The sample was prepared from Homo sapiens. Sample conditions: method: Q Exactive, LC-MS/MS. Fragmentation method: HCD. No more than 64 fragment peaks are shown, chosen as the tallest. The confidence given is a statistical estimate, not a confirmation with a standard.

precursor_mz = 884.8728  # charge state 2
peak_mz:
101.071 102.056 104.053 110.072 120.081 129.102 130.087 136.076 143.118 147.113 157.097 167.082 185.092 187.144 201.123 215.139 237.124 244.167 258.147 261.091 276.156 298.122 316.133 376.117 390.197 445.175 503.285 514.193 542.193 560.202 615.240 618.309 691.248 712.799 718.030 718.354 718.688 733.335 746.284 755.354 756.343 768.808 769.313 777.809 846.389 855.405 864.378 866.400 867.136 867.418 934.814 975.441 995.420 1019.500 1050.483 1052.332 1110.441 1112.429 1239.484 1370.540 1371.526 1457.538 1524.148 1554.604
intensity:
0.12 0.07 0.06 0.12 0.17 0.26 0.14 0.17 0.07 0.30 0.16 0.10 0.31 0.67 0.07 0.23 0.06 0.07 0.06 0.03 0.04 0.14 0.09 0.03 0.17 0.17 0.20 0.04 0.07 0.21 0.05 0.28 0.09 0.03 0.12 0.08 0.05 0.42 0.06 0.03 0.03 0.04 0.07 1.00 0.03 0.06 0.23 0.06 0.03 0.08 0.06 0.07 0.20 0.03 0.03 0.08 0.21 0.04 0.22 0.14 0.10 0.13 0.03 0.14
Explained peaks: 147.113: y1; 276.156: y2; 390.197: y3; 503.285: y4; 618.309: y5; 733.335: y6; 864.378: y7; 995.420: y8; 1110.441: y9; 1239.484: y10; 1370.540: y11; 1457.538: y12; 1554.604: y13; 777.809: y13 2+; 215.139: b2; 129.102: y1-H2O; 130.087: y1-NH3; 258.147: y2-H2O; 768.808: y13-H2O 2+; 187.144: a2; 157.097: int(PS-CO); 167.082: int(PS-H2O); 185.092: int(PS); 261.091: int(ME); 298.122: int(PSM-H2O); 316.133: int(PSM); 376.117: int(MED); 445.175: int(PSME); 560.202: int(PSMED); 102.056: imm(E); 104.053: imm(M); 769.313: y13-H2O 2+ M+1
Top hit: TLPSMEDMMN(deam)DINEK
Estimated confidence: 99%
Modified residues: deamidation on N10
Chemical formula: C71H117N17O29S3
Bond coverage: 13 of 14
Precursor neutral mass: 1767.731 Da